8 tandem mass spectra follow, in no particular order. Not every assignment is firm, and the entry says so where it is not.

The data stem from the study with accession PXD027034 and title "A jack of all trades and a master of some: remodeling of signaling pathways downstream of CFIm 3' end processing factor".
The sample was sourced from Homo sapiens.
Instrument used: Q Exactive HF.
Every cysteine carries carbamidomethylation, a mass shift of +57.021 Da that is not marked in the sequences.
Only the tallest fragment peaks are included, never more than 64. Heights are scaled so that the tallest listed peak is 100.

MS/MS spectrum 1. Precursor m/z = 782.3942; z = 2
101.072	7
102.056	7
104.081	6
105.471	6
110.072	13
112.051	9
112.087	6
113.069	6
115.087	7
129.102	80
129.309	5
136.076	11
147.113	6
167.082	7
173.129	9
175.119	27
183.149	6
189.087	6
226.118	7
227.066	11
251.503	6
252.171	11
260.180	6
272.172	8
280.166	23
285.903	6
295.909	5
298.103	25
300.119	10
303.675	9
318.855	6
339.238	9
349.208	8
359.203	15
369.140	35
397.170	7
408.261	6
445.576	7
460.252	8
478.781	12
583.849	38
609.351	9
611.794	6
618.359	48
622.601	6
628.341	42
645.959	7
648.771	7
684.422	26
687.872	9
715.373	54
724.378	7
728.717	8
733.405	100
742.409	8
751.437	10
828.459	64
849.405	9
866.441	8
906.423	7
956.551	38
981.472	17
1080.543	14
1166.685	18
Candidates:
  TES(ph)PIKLSPATPSR: 0.95
Fragment ions: 102.056 (imm. E); 112.087 (imm. R-NH3); 175.119 (y1); 300.119 (b3-H3PO4); 339.238 (internal PIK); 359.203 (y3); 397.170 (b4-H3PO4); 460.252 (y4); 478.781 (y9++); 583.849 (y11++); 618.359 (y12-H3PO4++); 628.341 (y6); 715.373 (y7); 733.405 (precursor-H3PO4++); 751.437 (b7-H3PO4); 828.459 (y8); 849.405 (b7); 956.551 (y9); 1166.685 (y11)

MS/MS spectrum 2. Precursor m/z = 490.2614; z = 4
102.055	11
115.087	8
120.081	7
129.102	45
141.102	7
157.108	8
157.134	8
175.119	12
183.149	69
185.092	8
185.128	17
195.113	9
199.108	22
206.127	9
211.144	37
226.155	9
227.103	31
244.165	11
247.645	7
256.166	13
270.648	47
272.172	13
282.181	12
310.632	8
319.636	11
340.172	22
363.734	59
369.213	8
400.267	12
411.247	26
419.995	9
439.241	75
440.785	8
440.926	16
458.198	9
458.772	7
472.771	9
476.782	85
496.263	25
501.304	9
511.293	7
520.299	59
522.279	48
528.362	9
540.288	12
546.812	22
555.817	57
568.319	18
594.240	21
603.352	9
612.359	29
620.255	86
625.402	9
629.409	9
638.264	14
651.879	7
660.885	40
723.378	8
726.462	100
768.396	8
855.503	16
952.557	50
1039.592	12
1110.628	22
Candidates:
  RNS(ph)VTPLASPEPTKKPR: 0.99
Fragment ions: 102.055 (imm. E); 157.108 (y1-H2O); 157.134 (internal LA-CO); 175.119 (y1); 183.149 (internal PL-CO); 185.092 (internal SP); 185.128 (internal LA); 199.108 (internal TP); 211.144 (internal PL); 226.155 (internal KP); 227.103 (internal PE); 270.648 (b5-H3PO4++); 272.172 (y2); 282.181 (internal PLA); 310.632 (b5-H2O++); 319.636 (b5++); 340.172 (b3-H3PO4); 363.734 (y6++); 369.213 (internal PLAS); 400.267 (y3); 439.241 (b4-H3PO4); 440.926 (y12+++); 476.782 (y8++); 511.293 (y9-H2O++); 520.299 (y9++); 528.362 (y4); 540.288 (b5-H3PO4); 546.812 (y10-H2O++); 555.817 (y10++); 603.352 (y11-H2O++); 612.359 (y11++); 620.255 (b5-H2O); 629.409 (y5); 638.264 (b5); 651.879 (y12-H2O++); 660.885 (y12++); 726.462 (y6); 855.503 (y7); 952.557 (y8); 1039.592 (y9); 1110.628 (y10)

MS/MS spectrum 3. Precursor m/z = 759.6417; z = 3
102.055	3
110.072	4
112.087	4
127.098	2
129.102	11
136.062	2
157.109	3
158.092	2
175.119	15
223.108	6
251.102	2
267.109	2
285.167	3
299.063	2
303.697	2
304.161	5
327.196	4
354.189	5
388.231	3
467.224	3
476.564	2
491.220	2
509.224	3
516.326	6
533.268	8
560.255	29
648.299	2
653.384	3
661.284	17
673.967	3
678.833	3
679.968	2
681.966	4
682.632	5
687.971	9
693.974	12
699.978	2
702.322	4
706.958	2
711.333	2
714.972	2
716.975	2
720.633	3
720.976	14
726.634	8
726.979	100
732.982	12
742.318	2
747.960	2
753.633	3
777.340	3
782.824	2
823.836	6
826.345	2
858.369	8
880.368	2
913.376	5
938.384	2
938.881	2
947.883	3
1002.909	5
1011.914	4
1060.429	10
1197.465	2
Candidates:
  RQS(ph)SSSAGDSDGEREDSAAER: 0.90
Fragment ions: 102.055 (imm. E); 112.087 (imm. R-NH3); 157.109 (y1-H2O); 158.092 (y1-NH3); 175.119 (y1); 285.167 (b2); 304.161 (y2); 354.189 (b3-H3PO4); 467.224 (y8++); 533.268 (y5); 560.255 (y10++); 648.299 (y6); 661.284 (y12++); 726.979 (precursor-H3PO4+++); 753.633 (precursor-H2O+++); 777.340 (y7); 782.824 (y15++); 823.836 (b16-H3PO4++); 826.345 (y16++); 858.369 (b9-H3PO4); 913.376 (y18++); 938.384 (b19-H3PO4++); 938.881 (b19-H3PO4++ isotope); 947.883 (y19-H3PO4++); 1002.909 (b20-H3PO4++); 1011.914 (y20-H3PO4++); 1060.429 (b11-H3PO4)

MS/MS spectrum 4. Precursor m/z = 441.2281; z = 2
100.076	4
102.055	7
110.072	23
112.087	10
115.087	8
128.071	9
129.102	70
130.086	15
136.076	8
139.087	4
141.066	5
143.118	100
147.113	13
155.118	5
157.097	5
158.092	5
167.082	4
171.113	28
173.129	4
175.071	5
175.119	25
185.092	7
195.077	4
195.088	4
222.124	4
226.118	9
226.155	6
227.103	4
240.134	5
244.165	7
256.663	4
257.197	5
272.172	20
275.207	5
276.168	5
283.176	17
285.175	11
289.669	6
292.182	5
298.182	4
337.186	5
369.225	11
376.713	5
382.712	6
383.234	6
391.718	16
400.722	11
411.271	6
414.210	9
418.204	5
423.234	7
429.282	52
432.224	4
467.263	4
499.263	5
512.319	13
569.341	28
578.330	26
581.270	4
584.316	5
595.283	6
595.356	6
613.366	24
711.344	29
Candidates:
  AVTT(ph)PGKK: 0.99
Fragment ions: 129.102 (y1-H2O); 130.086 (y1-NH3); 143.118 (a2); 147.113 (y1); 171.113 (b2); 244.165 (a3); 256.663 (y5-H3PO4++); 257.197 (y2-H2O); 275.207 (y2); 283.176 (internal PGK); 411.271 (y4-H2O); 429.282 (y4); 432.224 (precursor-H2O++); 512.319 (y5-H3PO4); 613.366 (y6-H3PO4); 711.344 (y6)

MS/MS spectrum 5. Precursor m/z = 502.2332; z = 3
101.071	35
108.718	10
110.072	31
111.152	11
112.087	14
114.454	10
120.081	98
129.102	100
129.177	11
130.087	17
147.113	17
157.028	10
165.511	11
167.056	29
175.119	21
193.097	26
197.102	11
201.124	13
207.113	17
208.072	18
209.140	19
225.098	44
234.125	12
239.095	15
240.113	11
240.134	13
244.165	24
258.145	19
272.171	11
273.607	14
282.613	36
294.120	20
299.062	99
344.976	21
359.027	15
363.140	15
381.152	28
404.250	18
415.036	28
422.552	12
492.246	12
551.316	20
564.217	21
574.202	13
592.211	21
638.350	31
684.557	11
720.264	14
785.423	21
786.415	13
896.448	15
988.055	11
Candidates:
  SHS(ph)SIQFSFKEK: 0.85
  SHSS(ph)IQFSFKEK: 0.15
The site of the modification is ambiguous.
Fragment ions, taking the likeliest candidate: 101.071 (imm. Q); 110.072 (imm. H); 120.081 (imm. F); 129.102 (y1-H2O); 130.087 (y1-NH3); 147.113 (y1); 197.102 (a2); 225.098 (b2); 258.145 (y2-H2O); 294.120 (b3-H3PO4); 381.152 (b4-H3PO4); 404.250 (y3); 492.246 (internal SFKE); 551.316 (y4); 564.217 (a5); 574.202 (b5-H2O); 592.211 (b5); 638.350 (y5); 720.264 (b6); 785.423 (y6); 786.415 (y6 isotope); 896.448 (y7-NH3)

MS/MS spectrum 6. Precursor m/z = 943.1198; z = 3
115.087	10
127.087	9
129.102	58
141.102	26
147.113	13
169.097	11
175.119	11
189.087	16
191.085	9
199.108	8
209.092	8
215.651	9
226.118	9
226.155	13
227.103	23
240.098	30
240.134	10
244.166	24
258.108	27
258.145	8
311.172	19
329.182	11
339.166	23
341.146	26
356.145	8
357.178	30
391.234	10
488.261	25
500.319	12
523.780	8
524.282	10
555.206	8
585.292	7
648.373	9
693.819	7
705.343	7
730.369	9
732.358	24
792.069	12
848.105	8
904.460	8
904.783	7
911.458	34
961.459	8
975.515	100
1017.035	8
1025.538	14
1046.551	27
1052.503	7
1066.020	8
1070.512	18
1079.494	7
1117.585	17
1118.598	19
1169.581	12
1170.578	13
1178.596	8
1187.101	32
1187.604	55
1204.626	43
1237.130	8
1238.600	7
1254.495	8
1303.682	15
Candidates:
  STS(ph)VPENPKSSASTAVSAAPTEKEFPK: 0.85
  S(ph)TSVPENPKSSASTAVSAAPTEKEFPK: 0.05
  ST(ph)SVPENPKSSASTAVSAAPTEKEFPK: 0.05
The site of the modification is ambiguous.
Fragment ions, taking the likeliest candidate: 129.102 (y1-H2O); 141.102 (internal AP-CO); 147.113 (y1); 169.097 (internal AP); 189.087 (b2); 199.108 (internal PT); 209.092 (internal PE-H2O); 226.155 (y2-H2O); 227.103 (internal PE); 240.134 (internal AAP); 244.166 (y2); 258.108 (b3-H3PO4); 258.145 (internal EK); 329.182 (internal AVSA); 341.146 (internal PEN); 357.178 (b4-H3PO4); 391.234 (y3); 488.261 (y8++); 523.780 (y9++); 524.282 (y9++ isotope); 585.292 (internal PTEKE); 648.373 (y5); 732.358 (internal PTEKEF); 904.460 (y18++); 975.515 (y8); 1017.035 (y20++); 1046.551 (y9); 1117.585 (y10); 1118.598 (y10 isotope); 1178.596 (y23-NH3++); 1187.101 (y23++); 1187.604 (y11-NH3); 1204.626 (y11); 1303.682 (y12)

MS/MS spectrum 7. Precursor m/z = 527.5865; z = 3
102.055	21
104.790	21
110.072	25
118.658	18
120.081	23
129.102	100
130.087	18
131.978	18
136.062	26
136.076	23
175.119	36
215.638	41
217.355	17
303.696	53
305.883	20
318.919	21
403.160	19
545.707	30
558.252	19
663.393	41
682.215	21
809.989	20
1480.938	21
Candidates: unidentified

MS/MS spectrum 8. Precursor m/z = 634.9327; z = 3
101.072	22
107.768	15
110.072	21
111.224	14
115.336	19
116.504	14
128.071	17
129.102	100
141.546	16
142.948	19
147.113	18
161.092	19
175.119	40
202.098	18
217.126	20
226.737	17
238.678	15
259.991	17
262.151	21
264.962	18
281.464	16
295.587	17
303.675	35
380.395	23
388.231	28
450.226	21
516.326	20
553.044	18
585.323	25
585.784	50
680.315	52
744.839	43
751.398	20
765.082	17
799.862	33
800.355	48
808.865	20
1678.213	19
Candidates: not identified